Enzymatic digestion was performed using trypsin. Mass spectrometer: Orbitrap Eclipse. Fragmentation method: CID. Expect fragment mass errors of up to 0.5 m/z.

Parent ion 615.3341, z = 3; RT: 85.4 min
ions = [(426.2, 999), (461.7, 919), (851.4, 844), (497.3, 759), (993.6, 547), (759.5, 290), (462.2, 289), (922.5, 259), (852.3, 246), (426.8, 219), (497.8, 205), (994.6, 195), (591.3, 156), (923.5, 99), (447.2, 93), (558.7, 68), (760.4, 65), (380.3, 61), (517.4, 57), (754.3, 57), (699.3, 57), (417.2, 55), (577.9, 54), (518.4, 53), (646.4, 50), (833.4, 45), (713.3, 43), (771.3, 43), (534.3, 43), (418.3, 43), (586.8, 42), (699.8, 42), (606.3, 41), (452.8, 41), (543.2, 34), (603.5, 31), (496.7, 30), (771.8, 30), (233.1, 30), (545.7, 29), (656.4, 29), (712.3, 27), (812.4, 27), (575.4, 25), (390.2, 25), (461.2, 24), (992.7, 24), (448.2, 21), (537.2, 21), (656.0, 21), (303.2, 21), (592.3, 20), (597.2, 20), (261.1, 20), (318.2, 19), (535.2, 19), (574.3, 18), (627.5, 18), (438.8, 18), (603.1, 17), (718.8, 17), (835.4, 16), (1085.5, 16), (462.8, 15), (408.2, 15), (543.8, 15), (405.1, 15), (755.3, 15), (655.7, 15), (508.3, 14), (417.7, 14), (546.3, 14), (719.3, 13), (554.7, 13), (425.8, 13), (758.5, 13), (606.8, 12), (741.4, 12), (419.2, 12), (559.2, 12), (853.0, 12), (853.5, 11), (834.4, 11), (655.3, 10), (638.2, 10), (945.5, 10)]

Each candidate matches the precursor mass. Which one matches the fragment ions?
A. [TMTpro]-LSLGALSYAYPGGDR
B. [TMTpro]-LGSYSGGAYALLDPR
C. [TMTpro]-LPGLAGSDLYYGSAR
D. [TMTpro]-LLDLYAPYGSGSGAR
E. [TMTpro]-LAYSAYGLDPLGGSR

Candidate D: [TMTpro]-LLDLYAPYGSGSGAR. Matched b and y ions: 1 for A, 2 for B, 2 for C, 16 for D and 5 for E.

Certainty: 99%
Annotated peaks: y9(2+) at 426.2, y10(2+) at 461.7, y9 at 851.4, b6(2+) at 497.3, b6 at 993.6, b4 at 759.5, y10 or b5 at 922.5, y9 iso1 at 852.3, b6 iso1 at 994.6, y7 at 591.3, y5 at 447.2, b4 iso1 at 760.4, y8 at 754.3, b10(2+) at 699.3, b3 at 646.4, y9-H2O at 833.4, y11(2+) at 543.2, y4 at 390.2, y5 iso1 at 448.2, b9(2+) at 656.0, y3 at 303.2, y7 iso1 at 592.3, y8 iso1 at 755.3, y9-H2O iso1 at 834.4